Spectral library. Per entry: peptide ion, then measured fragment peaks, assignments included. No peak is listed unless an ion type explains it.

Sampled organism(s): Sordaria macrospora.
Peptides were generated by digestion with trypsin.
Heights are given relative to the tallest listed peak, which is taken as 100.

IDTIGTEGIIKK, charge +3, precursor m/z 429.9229
102.055,6.8 imm(E)
129.102,20.6 y1-18
131.082,3.2 internal GT-28
147.113,8.6 y1
159.077,2.9 internal GT
171.113,3.1 internal IG
187.144,55.6 internal TI-28
189.087,9.6 internal DT-28
197.128,1.4 internal TI-18
199.072,2.5 internal DT-18
201.123,14.5 a2
215.139,7.3 internal TI
217.082,11.6 internal DT
229.118,18.4 b2
242.187,8.2 internal IK
254.150,1.7 internal TIG-18
257.198,2.5 y2-18
272.161,2.1 internal TIG
275.208,15.7 y2
300.156,2.8 internal EGI
312.156,11.4 b3-18
330.165,5.2 b3
335.219,1.4 y6-18(2+)
388.293,12.2 y3
394.746,1.4 y7(2+)
401.205,1.4 internal IGTE
414.252,3.0 y8-18(2+)
470.794,3.8 y9-18(2+)
501.375,1.6 y4
530.324,4.1 y10(2+)
558.398,18.6 y5
669.430,2.8 y6-18
687.440,12.1 y6
788.494,8.8 y7
827.494,13.0 y8-18
845.510,100.0 y8
940.582,1.6 y9-18
958.592,17.7 y9
1156.653,8.7 y11-18
1174.670,12.4 y11
Est. probability: 99%